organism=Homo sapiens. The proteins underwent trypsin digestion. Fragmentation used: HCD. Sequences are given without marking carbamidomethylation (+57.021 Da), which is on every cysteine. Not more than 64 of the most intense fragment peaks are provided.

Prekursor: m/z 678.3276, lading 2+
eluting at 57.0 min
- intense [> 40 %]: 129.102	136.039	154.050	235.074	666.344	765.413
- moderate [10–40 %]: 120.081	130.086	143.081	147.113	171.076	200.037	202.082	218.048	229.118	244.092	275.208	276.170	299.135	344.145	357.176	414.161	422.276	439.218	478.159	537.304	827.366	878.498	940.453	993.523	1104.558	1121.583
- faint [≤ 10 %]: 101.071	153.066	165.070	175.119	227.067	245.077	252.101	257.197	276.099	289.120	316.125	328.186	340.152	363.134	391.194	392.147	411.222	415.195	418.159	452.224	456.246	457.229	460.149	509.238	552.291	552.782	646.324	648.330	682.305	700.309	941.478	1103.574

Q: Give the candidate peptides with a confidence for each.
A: SM(+15.99)QDLVEDFKK
P(correct): 99%

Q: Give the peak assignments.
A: Q immonium 101.071, F immonium 120.081, y1-H2O 129.102, y1-NH3 130.086, y1 147.113, b2-CH4SO 171.076, int. ED-H2O 227.067, int. DL 229.118, b2 235.074, int. QD 244.092, int. ED 245.077, y2-H2O 257.197, y2 275.208, int. M(+15.99)Q 276.099, int. FK 276.170, b3-CH4SO 299.135, int. DLV 328.186, int. VED 344.145, int. QDL 357.176, b3 363.134, int. DFK 391.194, int. EDF 392.147, b4-CH4SO 414.161, y3 422.276, int. QDLV 456.246, int. DLVE 457.229, b4-H2O 460.149, b4 478.159, y4 537.304, y9-H2O(2+) 552.291, y9-NH3(2+) 552.782, y5-H2O 648.330, y5 666.344, y6 765.413, y7 878.498, y8 993.523, y9-H2O 1103.574, y9-NH3 1104.558, y9 1121.583

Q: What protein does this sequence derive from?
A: Keratin, type II cytoskeletal 2 oral (KRT76, Q01546), residues 261 to 271.

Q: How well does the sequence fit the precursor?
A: The theoretical m/z is 678.3292, which gives an error of -2.4 ppm.